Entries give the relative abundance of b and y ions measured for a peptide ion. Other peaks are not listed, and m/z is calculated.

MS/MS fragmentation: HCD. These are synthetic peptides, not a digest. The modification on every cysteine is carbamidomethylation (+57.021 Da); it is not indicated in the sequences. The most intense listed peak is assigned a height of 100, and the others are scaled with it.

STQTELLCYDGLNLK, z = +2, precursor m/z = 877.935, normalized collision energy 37
<peaks>
m=147.1128 h=24 = y1
m=189.0870 h=21 = b2
m=260.1969 h=28 = y2
m=317.1456 h=15 = b3
m=374.2398 h=72 = y3
m=418.1932 h=24 = b4
m=487.3239 h=19 = y4
m=544.3453 h=100 = y5
m=547.2358 h=11 = b5
m=659.3723 h=39 = y6
m=822.4356 h=43 = y7
m=982.4662 h=84 = y8
m=1095.5503 h=51 = y9
m=1208.6344 h=32 = y10
m=1337.6770 h=13 = y11
m=1438.7246 h=9 = y12
</peaks>

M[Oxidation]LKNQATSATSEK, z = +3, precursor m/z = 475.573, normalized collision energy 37
<peaks>
m=147.1128 h=35 = y1
m=195.1145 h=2 = b3(2+)
m=232.6212 h=1 = y4(2+)
m=252.1360 h=7 = b4(2+)
m=261.1267 h=13 = b2
m=276.1554 h=30 = y2
m=316.1653 h=11 = b5(2+)
m=351.6838 h=1 = b6(2+)
m=362.1796 h=2 = y7(2+)
m=363.1874 h=61 = y3
m=389.2217 h=8 = b3
m=464.2351 h=71 = y4
m=503.2646 h=20 = b4
m=535.2722 h=56 = y5
m=582.7964 h=2 = y11(2+)
m=622.3043 h=100 = y6
m=631.3232 h=35 = b5
m=702.3604 h=8 = b6
m=723.3519 h=81 = y7
m=794.3890 h=10 = y8
m=922.4476 h=2 = y9
m=1036.4906 h=2 = y10
</peaks>

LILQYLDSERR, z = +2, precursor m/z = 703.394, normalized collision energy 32
<peaks>
m=175.1190 h=69 = y1
m=227.1754 h=100 = b2
m=331.2201 h=55 = y2
m=340.2595 h=20 = b3
m=460.2627 h=2 = y3
m=468.3181 h=15 = b4
m=469.7382 h=9 = y7(2+)
m=533.7675 h=22 = y8(2+)
m=547.2947 h=91 = y4
m=590.3094 h=85 = y9(2+)
m=631.3813 h=16 = b5
m=646.8515 h=25 = y10(2+)
m=662.3217 h=14 = y5
m=744.4655 h=5 = b6
m=775.4057 h=14 = y6
m=859.4924 h=11 = b7
m=938.4690 h=17 = y7
m=946.5244 h=1 = b8
m=1066.5276 h=11 = y8
m=1075.5670 h=3 = b9
m=1179.6117 h=15 = y9
m=1231.6681 h=15 = b10
</peaks>

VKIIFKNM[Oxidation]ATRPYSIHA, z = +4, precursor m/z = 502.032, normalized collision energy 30
<peaks>
m=227.1139 h=29 = y2
m=228.1707 h=29 = b2
m=340.1979 h=1 = y3
m=341.2547 h=11 = b3
m=427.2299 h=2 = y4
m=454.3388 h=2 = b4
m=468.9066 h=7 = y12(3+)
m=472.7511 h=4 = y8(2+)
m=508.2696 h=5 = y9(2+)
m=517.9294 h=33 = y13(3+)
m=555.6241 h=50 = y14(3+)
m=581.7873 h=4 = y10(2+)
m=590.2933 h=2 = y5
m=593.3188 h=100 = y15(3+)
m=636.0171 h=22 = y16(3+)
m=638.8088 h=18 = y11(2+)
m=687.3461 h=3 = y6
m=702.8563 h=18 = y12(2+)
m=776.3904 h=43 = y13(2+)
m=832.9325 h=6 = y14(2+)
</peaks>

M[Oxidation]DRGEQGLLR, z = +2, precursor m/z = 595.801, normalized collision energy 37
<peaks>
m=175.1190 h=100 = y1
m=263.0696 h=4 = b2
m=288.2030 h=11 = y2
m=458.3085 h=27 = y4
m=464.7698 h=90 = y8(2+)
m=522.2833 h=35 = y9(2+)
m=586.3671 h=38 = y5
m=605.2348 h=5 = b5
m=715.4097 h=13 = y6
m=772.4312 h=78 = y7
m=790.3148 h=19 = b7
m=903.3989 h=16 = b8
m=1016.4830 h=7 = b9
</peaks>

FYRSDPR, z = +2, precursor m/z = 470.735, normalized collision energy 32
<peaks>
m=175.1190 h=10 = y1
m=272.1717 h=100 = y2
m=311.1390 h=1 = b2
m=467.2401 h=2 = b3
m=669.2991 h=80 = b5
</peaks>

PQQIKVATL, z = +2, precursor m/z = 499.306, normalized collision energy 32
<peaks>
m=132.1019 h=26 = y1
m=226.1186 h=100 = b2
m=233.1496 h=63 = y2
m=298.1818 h=2 = b5(2+)
m=304.1867 h=5 = y3
m=347.7159 h=8 = b6(2+)
m=354.1772 h=67 = b3
m=383.2345 h=10 = b7(2+)
m=403.2551 h=3 = y4
m=433.7584 h=10 = b8(2+)
m=450.7793 h=3 = y8(2+)
m=467.2613 h=45 = b4
m=531.3501 h=36 = y5
m=595.3562 h=14 = b5
m=644.4341 h=23 = y6
m=694.4246 h=15 = b6
m=765.4617 h=21 = b7
m=772.4927 h=33 = y7
m=866.5094 h=8 = b8
m=900.5513 h=9 = y8
</peaks>

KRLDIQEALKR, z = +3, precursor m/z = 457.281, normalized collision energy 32
<peaks>
m=175.1190 h=34 = y1
m=208.6526 h=4 = y3(2+)
m=244.1712 h=15 = y4(2+)
m=257.1608 h=26 = b4(2+)
m=285.2033 h=3 = b2
m=303.2139 h=20 = y2
m=308.6925 h=3 = y5(2+)
m=313.7029 h=10 = b5(2+)
m=372.7218 h=3 = y6(2+)
m=377.7321 h=8 = b6(2+)
m=398.2874 h=3 = b3
m=416.2980 h=43 = y3
m=429.2638 h=3 = y7(2+)
m=442.2534 h=6 = b7(2+)
m=477.7720 h=5 = b8(2+)
m=487.3351 h=76 = y4
m=513.3143 h=81 = b4
m=598.3615 h=15 = b10(2+)
m=616.3777 h=100 = y5
m=621.3699 h=4 = y10(2+)
m=626.3984 h=28 = b5
m=744.4363 h=22 = y6
m=754.4570 h=14 = b6
m=857.5203 h=2 = y7
m=883.4996 h=7 = b7
m=954.5367 h=3 = b8
m=1067.6207 h=1 = b9
</peaks>

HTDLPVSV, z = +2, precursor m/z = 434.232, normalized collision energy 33
<peaks>
m=118.0863 h=29 = y1
m=205.1183 h=53 = y2
m=239.1139 h=14 = b2
m=282.6425 h=4 = b5(2+)
m=354.1408 h=27 = b3
m=467.2249 h=100 = b4
m=564.2776 h=8 = b5
m=663.3461 h=10 = b6
</peaks>

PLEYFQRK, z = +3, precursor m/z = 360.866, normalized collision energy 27
<peaks>
m=147.1128 h=8 = y1
m=211.1441 h=30 = b2
m=216.1399 h=7 = y3(2+)
m=289.6741 h=18 = y4(2+)
m=303.2139 h=20 = y2
m=340.1867 h=46 = b3
m=371.2057 h=61 = y5(2+)
m=431.2725 h=69 = y3
m=435.7271 h=56 = y6(2+)
m=467.7427 h=1 = b7(2+)
m=492.2691 h=100 = y7(2+)
m=503.2500 h=21 = b4
m=578.3409 h=74 = y4
m=741.4042 h=89 = y5
m=870.4468 h=28 = y6
</peaks>

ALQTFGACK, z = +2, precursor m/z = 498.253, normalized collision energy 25
<peaks>
m=147.1128 h=6 = y1
m=185.1284 h=54 = b2
m=291.6389 h=8 = y5(2+)
m=307.1435 h=14 = y2
m=313.1870 h=23 = b3
m=378.1806 h=7 = y3
m=406.1920 h=43 = y7(2+)
m=414.2347 h=7 = b4
m=435.2020 h=40 = y4
m=462.7340 h=13 = y8(2+)
m=582.2704 h=41 = y5
m=683.3181 h=100 = y6
m=811.3767 h=94 = y7
m=924.4608 h=2 = y8
</peaks>

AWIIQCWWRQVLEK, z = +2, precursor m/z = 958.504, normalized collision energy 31
<peaks>
m=147.1128 h=22 = y1
m=258.1237 h=100 = b2
m=276.1554 h=22 = y2
m=371.2078 h=57 = b3
m=389.2395 h=23 = y3
m=484.2918 h=13 = b4
m=650.8240 h=5 = b9(2+)
m=714.8533 h=13 = b10(2+)
m=716.8613 h=8 = y10(2+)
m=764.3875 h=7 = b11(2+)
m=772.4676 h=15 = y6
m=773.4034 h=10 = y11(2+)
m=829.9454 h=18 = y12(2+)
m=1144.6262 h=14 = y8
m=1300.6407 h=8 = b9
m=1304.6569 h=27 = y9
m=1428.6993 h=7 = b10
m=1432.7155 h=23 = y10
m=1527.7678 h=14 = b11
m=1545.7994 h=17 = y11
m=1640.8518 h=11 = b12
m=1658.8835 h=5 = y12
m=1769.8944 h=7 = b13
</peaks>

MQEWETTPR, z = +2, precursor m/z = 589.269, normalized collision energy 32
<peaks>
m=175.1190 h=4 = y1
m=260.1064 h=57 = b2
m=272.1717 h=18 = y2
m=373.2194 h=12 = y3
m=389.1489 h=24 = b3
m=395.1981 h=2 = y6(2+)
m=474.2671 h=31 = y4
m=523.7487 h=1 = y8(2+)
m=575.2283 h=2 = b4
m=603.3097 h=40 = y5
m=704.2708 h=1 = b5
m=789.3890 h=63 = y6
m=918.4316 h=100 = y7
m=1046.4901 h=11 = y8
</peaks>